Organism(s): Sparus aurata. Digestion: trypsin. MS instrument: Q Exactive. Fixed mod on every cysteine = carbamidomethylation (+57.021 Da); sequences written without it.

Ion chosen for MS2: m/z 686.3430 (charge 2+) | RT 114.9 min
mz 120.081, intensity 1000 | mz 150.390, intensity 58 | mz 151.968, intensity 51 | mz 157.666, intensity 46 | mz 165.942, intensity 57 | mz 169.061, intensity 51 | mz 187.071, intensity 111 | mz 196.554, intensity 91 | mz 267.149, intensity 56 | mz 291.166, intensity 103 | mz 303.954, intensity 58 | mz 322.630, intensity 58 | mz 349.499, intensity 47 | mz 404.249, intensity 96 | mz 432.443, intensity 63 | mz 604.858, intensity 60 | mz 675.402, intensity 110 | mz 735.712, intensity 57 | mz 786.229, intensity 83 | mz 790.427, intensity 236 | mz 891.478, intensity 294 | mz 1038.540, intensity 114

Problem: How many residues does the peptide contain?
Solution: It contains 13 residues.

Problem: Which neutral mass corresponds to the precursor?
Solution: 1370.671 Da, the result of (m/z minus 1.00728) times 2.

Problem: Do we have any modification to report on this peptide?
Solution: Yes, the peptide carries deamidation on N6.

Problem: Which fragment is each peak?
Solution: 291.166 y3 | 404.249 y4 | 675.402 y7 | 790.427 y8 | 891.478 y9 | 1038.540 y10 | 187.071 b2 | 169.061 b2-18 | 120.081 imm(F)

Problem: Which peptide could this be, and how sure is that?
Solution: EGFFTN[+0.9840]GLTLGSK (99%)

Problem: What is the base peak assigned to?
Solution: The peak at m/z 120.081 comes from imm(F), that is, the immonium ion of phenylalanine.

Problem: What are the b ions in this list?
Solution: b2.

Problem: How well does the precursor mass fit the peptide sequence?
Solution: The theoretical m/z is 686.3432, which gives an error of -0.3 ppm.

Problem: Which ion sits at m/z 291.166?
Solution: The peak at m/z 291.166 is assigned to y3, which represents the last 3 residues (GSK), charge 1+.